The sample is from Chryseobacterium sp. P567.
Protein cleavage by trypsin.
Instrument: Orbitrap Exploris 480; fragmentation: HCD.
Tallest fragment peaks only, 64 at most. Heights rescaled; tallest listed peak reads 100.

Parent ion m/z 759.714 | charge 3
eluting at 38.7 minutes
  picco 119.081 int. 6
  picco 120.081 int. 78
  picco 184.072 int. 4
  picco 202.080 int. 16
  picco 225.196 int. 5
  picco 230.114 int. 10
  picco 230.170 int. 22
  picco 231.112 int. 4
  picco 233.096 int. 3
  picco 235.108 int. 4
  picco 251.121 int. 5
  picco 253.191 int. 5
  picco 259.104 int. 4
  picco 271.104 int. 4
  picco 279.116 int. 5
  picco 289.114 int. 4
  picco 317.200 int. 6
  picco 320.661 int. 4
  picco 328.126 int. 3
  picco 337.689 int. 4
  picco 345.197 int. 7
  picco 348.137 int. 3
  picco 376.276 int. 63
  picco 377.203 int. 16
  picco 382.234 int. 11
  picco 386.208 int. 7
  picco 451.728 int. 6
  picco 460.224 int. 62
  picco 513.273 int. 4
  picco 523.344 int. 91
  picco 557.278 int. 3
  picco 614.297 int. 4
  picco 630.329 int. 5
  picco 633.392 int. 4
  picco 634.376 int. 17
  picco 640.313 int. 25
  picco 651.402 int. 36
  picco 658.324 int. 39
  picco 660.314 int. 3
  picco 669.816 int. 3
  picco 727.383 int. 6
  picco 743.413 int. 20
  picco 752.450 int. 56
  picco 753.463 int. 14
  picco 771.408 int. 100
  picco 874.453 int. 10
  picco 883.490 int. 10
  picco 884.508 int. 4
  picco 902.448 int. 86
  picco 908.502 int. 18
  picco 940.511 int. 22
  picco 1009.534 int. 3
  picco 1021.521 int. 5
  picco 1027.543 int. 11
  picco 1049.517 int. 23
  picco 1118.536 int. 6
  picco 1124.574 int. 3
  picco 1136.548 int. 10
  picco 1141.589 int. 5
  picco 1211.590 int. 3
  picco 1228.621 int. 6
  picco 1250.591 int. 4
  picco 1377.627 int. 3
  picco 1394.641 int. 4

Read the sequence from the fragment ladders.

For precursor m/z 759.714 and charge 3+: neutral mass 2276.120 Da.

y series, reading in from the C-terminus, initial value water plus a proton (19.018):
y1 376.276: +357.258 = K(+229.16)
y2 523.344: +147.068 = F
y3 651.402: +128.058 = Q
y4 752.450: +101.048 = T
y5 883.490: +131.040 = M
y6 940.511: +57.021 = G
y7 1027.543: +87.032 = S
y8 1141.589: +114.046 = N
y9 1228.621: +87.032 = S
Final y -> MH+: 1048.51 = a gap of unknown composition

b ions: N-terminus first, starting mass one proton (1.007):
b1 345.197: +344.190 = D with the terminal +229.16
b2 460.224: +115.027 = D
b3 557.278: +97.054 = P
b4 658.324: +101.046 = T
b5 771.408: +113.084 = L/I
b6 902.448: +131.040 = M
b7 1049.517: +147.069 = F
b8 1136.548: +87.031 = S
b9 1250.591: +114.043 = N
b11 1394.641: +144.050 = a gap that could be G + S

The spectrum is assigned to [+229.1629]-DDPTLMFSNSGMTQFK[+229.1629], calculated mass 2276.122 Da. Telling L from I takes more than these masses.

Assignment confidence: 99%
Assigned peaks:
120.08: imm. F
184.07: internal-SN-18
202.08: internal-SN
230.11: internal-TQ
230.17: intact tag
233.10: internal-MT
235.11: internal-FS
251.12: internal-MF-28
259.10: internal-NSG
271.10: internal-SNS-18
279.12: internal-MF
289.11: internal-SNS
317.20: a1
345.20: b1
376.28: y1
460.22: b2
523.34: y2
557.28: b3
630.33: a4
633.39: y3-18
634.38: y3-17
640.31: b4-18
651.40: y3
658.32: b4
743.41: a5
752.45: y4
771.41: b5
874.45: a6
883.49: y5
902.45: b6
940.51: y6
1009.53: y7-18
1021.52: a7
1027.54: y7
1049.52: b7
1118.54: b8-18
1136.55: b8
1141.59: y8
1211.59: y9-17
1228.62: y9
1250.59: b9
1377.63: b11-17
1394.64: b11